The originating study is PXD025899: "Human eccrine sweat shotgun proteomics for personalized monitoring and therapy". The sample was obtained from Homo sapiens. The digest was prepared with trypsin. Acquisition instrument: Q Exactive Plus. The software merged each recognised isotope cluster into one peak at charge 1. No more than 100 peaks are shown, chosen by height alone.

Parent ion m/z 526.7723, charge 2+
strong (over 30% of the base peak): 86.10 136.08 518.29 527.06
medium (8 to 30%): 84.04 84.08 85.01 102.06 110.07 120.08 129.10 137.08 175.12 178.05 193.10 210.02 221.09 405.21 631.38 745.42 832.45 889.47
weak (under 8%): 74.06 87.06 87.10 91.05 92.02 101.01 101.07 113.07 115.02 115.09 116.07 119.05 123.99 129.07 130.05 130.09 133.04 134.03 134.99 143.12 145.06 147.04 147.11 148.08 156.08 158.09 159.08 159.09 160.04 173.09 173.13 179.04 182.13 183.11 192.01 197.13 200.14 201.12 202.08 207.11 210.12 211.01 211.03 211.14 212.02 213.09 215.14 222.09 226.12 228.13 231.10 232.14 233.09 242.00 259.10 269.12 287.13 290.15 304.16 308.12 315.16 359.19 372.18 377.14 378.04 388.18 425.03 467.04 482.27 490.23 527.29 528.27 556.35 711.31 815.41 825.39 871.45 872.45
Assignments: 74.06 -> imm. T, 84.04 -> imm. E-H2O, 86.10 -> imm. L/I, 87.06 -> imm. N, 87.10 -> imm. L/I M+1, 102.06 -> imm. E, 136.08 -> imm. Y, 137.08 -> imm. Y M+1, 145.06 -> internal GS, 158.09 -> y1-NH3, 175.12 -> y1, 193.10 -> a2, 197.13 -> internal LT-H2O, 200.14 -> internal NL-CO, 202.08 -> internal SN, 213.09 -> internal TE-H2O, 215.14 -> internal LT, 221.09 -> b2, 222.09 -> b2 M+1, 228.13 -> internal NL, 231.10 -> internal TE, 259.10 -> internal GSN, 287.13 -> y2-NH3, 304.16 -> y2, 308.12 -> b3, 315.16 -> internal SNL, 388.18 -> y3-NH3, 405.21 -> y3, 518.29 -> y4, 631.38 -> y5, 745.42 -> y6, 832.45 -> y7, 872.45 -> y8-NH3, 889.47 -> y8
Possible identities: {"YGSNLLTER": "confident, 99%"}
Formula: C45H73N13O16; Calculated monoisotopic mass: 1051.5298 Da; Intensity explained: 53%; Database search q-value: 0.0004; Taxon: Homo sapiens; Observed mass: 1051.530 Da; Specificity: one end was not made by the enzyme; Residues the ladder does not order: none